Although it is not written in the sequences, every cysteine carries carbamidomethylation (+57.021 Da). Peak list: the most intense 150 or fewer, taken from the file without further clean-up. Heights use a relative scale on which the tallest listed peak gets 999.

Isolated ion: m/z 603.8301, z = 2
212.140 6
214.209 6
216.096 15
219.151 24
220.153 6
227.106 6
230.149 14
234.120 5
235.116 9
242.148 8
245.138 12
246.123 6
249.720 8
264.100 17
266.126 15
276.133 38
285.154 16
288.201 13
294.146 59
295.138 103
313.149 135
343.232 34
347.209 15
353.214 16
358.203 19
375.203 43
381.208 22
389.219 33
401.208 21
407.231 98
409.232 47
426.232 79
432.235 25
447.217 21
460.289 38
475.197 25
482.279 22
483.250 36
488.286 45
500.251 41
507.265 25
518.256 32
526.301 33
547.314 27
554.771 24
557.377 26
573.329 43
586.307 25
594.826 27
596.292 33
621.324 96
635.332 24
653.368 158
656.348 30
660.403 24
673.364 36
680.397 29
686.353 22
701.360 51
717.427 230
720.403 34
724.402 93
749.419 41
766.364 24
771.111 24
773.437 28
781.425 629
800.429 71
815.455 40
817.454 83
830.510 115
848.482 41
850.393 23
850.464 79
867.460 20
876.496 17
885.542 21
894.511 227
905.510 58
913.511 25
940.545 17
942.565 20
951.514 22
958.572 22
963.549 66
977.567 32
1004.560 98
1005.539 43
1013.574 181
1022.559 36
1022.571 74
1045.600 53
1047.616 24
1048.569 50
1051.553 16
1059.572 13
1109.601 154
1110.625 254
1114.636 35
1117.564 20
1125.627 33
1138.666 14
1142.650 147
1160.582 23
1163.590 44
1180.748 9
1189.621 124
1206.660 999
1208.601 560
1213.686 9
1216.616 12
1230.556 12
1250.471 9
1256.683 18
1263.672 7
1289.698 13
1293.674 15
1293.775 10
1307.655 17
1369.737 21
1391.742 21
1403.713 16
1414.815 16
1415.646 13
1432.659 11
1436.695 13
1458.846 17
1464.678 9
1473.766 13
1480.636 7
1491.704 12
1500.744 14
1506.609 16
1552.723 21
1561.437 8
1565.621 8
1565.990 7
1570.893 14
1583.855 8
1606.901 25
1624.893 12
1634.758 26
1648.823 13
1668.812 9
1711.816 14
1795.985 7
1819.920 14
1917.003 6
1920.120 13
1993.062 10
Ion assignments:
y(2) +M(ox)K	294.15
y(3) +L	407.23
y(5) +FV	653.37
y(6) +A	724.40
y(7) +G	781.43
y(8) +I	894.51
y(9) +Q	1022.57
y(10) +S	1109.60
b(3) +PSQ	313.15
b(4) +I	426.23
b(5) +G	483.25
b(7) +AF	701.36
b(8) +V	800.43
b(9) +L	913.51
y(2)-CH4SO	230.15
y(3)-CH4SO	343.23
y(3)-H2O	389.22
y(4)-H2O	488.29
y(6)-CH4SO	660.40
y(7)-CH4SO	717.43
y(8)-CH4SO	830.51
y(9)-CH4SO	958.57
y(9)-NH3	1005.54
y(10)-CH4SO	1045.60
b(3)-H2O	295.14
a(3)	285.15
a(7)	673.36
parent-H2O(2+)	594.83
IGA internal	242.15
GAF internal	276.13
GAFV internal	375.20
FVLM(ox) internal	507.27
Assignment: PSQIGAFVLM(ox)K
How sure: very strong
Not ruled out: none close
Chemical formula: C55H91N13O15S
Theoretical neutral mass: 1205.6478 Da
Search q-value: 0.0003
Source protein: Stress-70 protein, mitochondrial (Hspa9, P38647)
Species: Mus musculus
Precursor neutral mass: 1205.646 Da
Peptide ends: one end was not made by the enzyme
Order taken from the database: M10-K11

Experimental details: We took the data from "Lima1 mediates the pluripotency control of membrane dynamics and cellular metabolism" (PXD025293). The sample was taken from Mus musculus. Sample conditions: treatment: proximity-dependent biotinylation of Lima1 interactors; extract: anti-biotin antibody enrichment of biotinylated peptides. Enzyme: trypsin. Instrument of acquisition: timsTOF Pro. Where isotope peaks gave a fragment's charge, it was converted to its singly charged m/z.